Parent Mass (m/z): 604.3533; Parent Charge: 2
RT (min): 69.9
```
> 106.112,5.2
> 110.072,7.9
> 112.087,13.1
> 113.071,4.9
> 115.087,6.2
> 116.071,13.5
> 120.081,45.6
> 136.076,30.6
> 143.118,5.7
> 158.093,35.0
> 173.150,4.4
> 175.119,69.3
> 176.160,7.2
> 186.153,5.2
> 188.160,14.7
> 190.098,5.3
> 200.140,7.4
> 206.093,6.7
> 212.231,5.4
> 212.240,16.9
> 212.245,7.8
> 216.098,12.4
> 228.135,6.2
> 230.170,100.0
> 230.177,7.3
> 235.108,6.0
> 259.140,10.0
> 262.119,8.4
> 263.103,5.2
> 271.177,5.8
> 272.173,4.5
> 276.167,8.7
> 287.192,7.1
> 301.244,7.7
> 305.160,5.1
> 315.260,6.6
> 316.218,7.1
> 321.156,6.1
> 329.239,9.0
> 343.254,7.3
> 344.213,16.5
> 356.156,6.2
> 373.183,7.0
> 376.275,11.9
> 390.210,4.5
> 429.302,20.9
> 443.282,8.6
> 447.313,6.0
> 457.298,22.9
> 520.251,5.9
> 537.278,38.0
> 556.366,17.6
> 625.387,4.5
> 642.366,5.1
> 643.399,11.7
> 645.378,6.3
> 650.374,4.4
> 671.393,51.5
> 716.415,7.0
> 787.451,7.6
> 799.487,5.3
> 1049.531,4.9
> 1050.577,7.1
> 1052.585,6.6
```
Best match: [TMT6plex]-VNLSVGAYR
Confidence: secure
Calculated mass: 1206.6924 Da
Precursor mass error: -0.3 ppm
Bonds covered: 6 of 8
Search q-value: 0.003
Protein match: Aspartate aminotransferase, cytoplasmic (Got1, Q8IHB4)
Residues: 63-71
Organism: Drosophila melanogaster
Interpreted peaks:
```
> 106.112,5.2 [unassigned]
> 110.072,7.9 [unassigned]
> 112.087,13.1 [R-NH3 immonium]
> 113.071,4.9 [unassigned]
> 115.087,6.2 [unassigned]
> 116.071,13.5 [unassigned]
> 120.081,45.6 [unassigned]
> 136.076,30.6 [Y immonium]
> 143.118,5.7 [unassigned]
> 158.093,35.0 [y1-NH3]
> 173.150,4.4 [unassigned]
> 175.119,69.3 [y1]
> 176.160,7.2 [unassigned]
> 186.153,5.2 [unassigned]
> 188.160,14.7 [unassigned]
> 190.098,5.3 [unassigned]
> 200.140,7.4 [unassigned]
> 206.093,6.7 [unassigned]
> 212.231,5.4 [unassigned]
> 212.240,16.9 [unassigned]
> 212.245,7.8 [unassigned]
> 216.098,12.4 [unassigned]
> 228.135,6.2 [int VGA]
> 230.170,100.0 [cleaved tag]
> 230.177,7.3 [unassigned]
> 235.108,6.0 [unassigned]
> 259.140,10.0 [unassigned]
> 262.119,8.4 [unassigned]
> 263.103,5.2 [unassigned]
> 271.177,5.8 [unassigned]
> 272.173,4.5 [unassigned]
> 276.167,8.7 [unassigned]
> 287.192,7.1 [unassigned]
> 301.244,7.7 [a1]
> 305.160,5.1 [unassigned]
> 315.260,6.6 [unassigned]
> 316.218,7.1 [unassigned]
> 321.156,6.1 [y2-NH3]
> 329.239,9.0 [b1]
> 343.254,7.3 [unassigned]
> 344.213,16.5 [unassigned]
> 356.156,6.2 [unassigned]
> 373.183,7.0 [unassigned]
> 376.275,11.9 [unassigned]
> 390.210,4.5 [unassigned]
> 429.302,20.9 [unassigned]
> 443.282,8.6 [b2]
> 447.313,6.0 [unassigned]
> 457.298,22.9 [unassigned]
> 520.251,5.9 [unassigned]
> 537.278,38.0 [unassigned]
> 556.366,17.6 [b3]
> 625.387,4.5 [b4-H2O]
> 642.366,5.1 [unassigned]
> 643.399,11.7 [b4]
> 645.378,6.3 [unassigned]
> 650.374,4.4 [unassigned]
> 671.393,51.5 [unassigned]
> 716.415,7.0 [unassigned]
> 787.451,7.6 [unassigned]
> 799.487,5.3 [b6]
> 1049.531,4.9 [unassigned]
> 1050.577,7.1 [unassigned]
> 1052.585,6.6 [unassigned]
```

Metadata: The sample material stems from Drosophila melanogaster. Sample details: material: whole embryos; time: 3-5 h after egg laying (post-MZT); extract: iPOND streptavidin pull-down of EdU-labelled nascent chromatin; multiplexed conditions: EdU pulse and thymidine chase replicates. The digest was prepared with trypsin. Peptides were fragmented with HCD.